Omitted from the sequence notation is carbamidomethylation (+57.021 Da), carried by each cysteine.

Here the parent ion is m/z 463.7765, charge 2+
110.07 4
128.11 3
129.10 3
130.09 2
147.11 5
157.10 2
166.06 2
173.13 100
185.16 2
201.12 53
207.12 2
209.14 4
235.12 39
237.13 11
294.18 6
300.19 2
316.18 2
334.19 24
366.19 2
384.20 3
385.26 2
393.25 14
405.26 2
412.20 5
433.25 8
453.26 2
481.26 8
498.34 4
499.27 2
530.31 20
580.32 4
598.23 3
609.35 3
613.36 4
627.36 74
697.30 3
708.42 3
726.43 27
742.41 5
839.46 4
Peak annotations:
y1 +K: 147.11
y2 +F: 294.18
y3 +V: 393.25
y4 +H: 530.31
y5 +P: 627.36
y6 +V: 726.43
b2 +SI: 201.12
b3 +V: 300.19
y1-H2O: 129.10
y1-NH3: 130.09
a2: 173.13
PH-CO internal: 207.12
HV-CO internal: 209.14
PH internal: 235.12
HV internal: 237.13
VPH internal: 334.19
HVF internal: 384.20
VPHV internal: 433.25
PHVF internal: 481.26
imm(H): 110.07
Match: SIVPHVFK
Certainty: 99%
Modified residues: none; Chemical formula: C45H71N11O10; Theoretical neutral mass: 925.5385 Da; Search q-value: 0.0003; Measured neutral mass: 925.538 Da
Probably co-isolated: SPEDLPLR, 2+, precursor 463.75. Ions: y3 385.26, y4 498.34, y5 613.36, y6 742.41, y7 839.46

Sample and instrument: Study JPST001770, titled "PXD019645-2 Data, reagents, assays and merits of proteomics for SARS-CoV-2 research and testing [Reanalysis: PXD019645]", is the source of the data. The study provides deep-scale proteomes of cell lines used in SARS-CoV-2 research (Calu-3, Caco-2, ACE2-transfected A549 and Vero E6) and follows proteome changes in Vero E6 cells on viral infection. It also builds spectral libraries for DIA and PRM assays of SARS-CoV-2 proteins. Digestion protease: trypsin. Instrument for these spectra: Orbitrap Fusion Lumos.